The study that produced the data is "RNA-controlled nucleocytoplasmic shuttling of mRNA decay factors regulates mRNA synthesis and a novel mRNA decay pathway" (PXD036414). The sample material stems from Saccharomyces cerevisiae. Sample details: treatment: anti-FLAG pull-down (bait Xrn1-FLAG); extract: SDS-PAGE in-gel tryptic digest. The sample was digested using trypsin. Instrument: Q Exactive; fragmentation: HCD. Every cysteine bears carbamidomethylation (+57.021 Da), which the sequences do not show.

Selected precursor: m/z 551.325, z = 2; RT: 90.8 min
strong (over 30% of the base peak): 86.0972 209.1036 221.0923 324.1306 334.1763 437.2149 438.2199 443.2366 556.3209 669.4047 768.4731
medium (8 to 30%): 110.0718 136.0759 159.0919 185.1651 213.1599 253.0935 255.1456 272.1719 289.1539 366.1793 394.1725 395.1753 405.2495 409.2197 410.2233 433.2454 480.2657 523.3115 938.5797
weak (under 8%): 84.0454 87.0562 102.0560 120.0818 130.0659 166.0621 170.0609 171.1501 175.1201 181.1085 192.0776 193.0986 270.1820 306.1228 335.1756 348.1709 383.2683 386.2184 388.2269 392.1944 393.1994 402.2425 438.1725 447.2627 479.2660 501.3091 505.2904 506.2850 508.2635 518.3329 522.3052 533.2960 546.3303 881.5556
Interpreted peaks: y_1 +R = 175.1201, y_2 +P = 272.1719, y_3 +N = 386.2184, y_4 +G = 443.2366, y_5 +L = 556.3209, y_6 +I = 669.4047, y_7 +V = 768.4731, y_8 +L = 881.5556, y_9 +G = 938.5797, b_2 +YG = 221.0923, b_3 +L = 334.1763, b_4 +V = 433.2454, b_5 +I = 546.3303, y_2-NH3 = 255.1456, a_2 = 193.0986, a_4 = 405.2495, a_5 = 518.3329, int LV-CO = 185.1651, int LV = 213.1599, int GLV = 270.1820, int GLVI = 383.2683, immonium L/I = 86.0972, immonium N = 87.0562, immonium Y = 136.0759
Proposed peptide: YGLVILGNPR 0.99
Formula: C51H84N14O13
Explained intensity: 55%
Bond coverage: 9 of 9
Protein: ATP-dependent helicase NAM7 (NAM7, P30771)
Protein positions: 804-813